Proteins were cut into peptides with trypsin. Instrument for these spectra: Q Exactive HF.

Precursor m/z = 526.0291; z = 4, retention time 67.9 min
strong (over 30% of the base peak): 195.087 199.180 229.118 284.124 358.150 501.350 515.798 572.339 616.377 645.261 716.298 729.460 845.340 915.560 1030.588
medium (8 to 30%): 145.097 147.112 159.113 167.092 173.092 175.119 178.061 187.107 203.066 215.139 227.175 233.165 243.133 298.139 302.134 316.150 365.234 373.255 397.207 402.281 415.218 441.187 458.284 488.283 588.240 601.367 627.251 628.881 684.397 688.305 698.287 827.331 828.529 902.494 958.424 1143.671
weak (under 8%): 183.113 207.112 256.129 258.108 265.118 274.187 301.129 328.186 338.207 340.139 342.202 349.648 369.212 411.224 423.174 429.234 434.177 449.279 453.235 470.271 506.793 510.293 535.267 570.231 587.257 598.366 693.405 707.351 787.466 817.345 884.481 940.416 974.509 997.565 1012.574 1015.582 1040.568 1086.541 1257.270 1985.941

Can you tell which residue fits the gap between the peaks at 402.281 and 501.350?
The gap amounts to 99.069; the matching residue is valine (V) at residue mass 99.068.

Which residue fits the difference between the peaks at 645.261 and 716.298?
The spacing comes out at 71.037. That corresponds to alanine (A), residue mass 71.037.

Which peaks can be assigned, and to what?
y1 147.11, y3 402.28, y4 501.35, y5 616.38, y6 729.46, y6^2 365.23, y7 828.53, y8 915.56, y8^2 458.28, y9 1030.59, y9^2 515.80, y10 1143.67, y10^2 572.34, y11^2 628.88, y12^2 693.41, b2 195.09, b3 358.15, b5 588.24, b6 645.26, b7 716.30, b8 845.34, b8^2 423.17, b9 958.42, y5-H2O 598.37, y8-H2O^2 449.28, y9-H2O 1012.57, y9-H2O^2 506.79, y12-H2O^2 684.40, b3-H2O 340.14, b4-H2O 441.19, b5-H2O 570.23, b6-H2O 627.25, b7-H2O 698.29, b7-H2O^2 349.65, b8-H2O 827.33, b9-H2O 940.42, a2 167.09, a7 688.31, a8 817.35, int(SV-CO) 159.11, int(SV) 187.11, int(LI-CO) 199.18, int(DS) 203.07, int(EL-CO) 215.14, int(LI) 227.18, int(ID) 229.12, int(EL) 243.13, int(EGA) 258.11, int(YT) 265.12, int(DSV-H2O) 284.12, int(IDS-H2O) 298.14, int(HY) 301.13, int(DSV) 302.13, int(IDS) 316.15, int(VLD) 328.19, int(LID) 342.20, int(IDSV) 415.22, int(LIDS) 429.23, int(DVVR) 470.27

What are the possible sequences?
{"GHYTEGAELIDSVLDVVRK": "99%"}

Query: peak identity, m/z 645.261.
The peak at m/z 645.261 is b6: the first 6 residues (GHYTEG), charge 1+.

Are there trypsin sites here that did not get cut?
1: after R18.

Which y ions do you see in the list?
y1, y3, y4, y5, y6, y7, y8, y9, y10, y11 and y12.

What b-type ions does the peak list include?
b2, b3, b5, b6, b7, b8 and b9.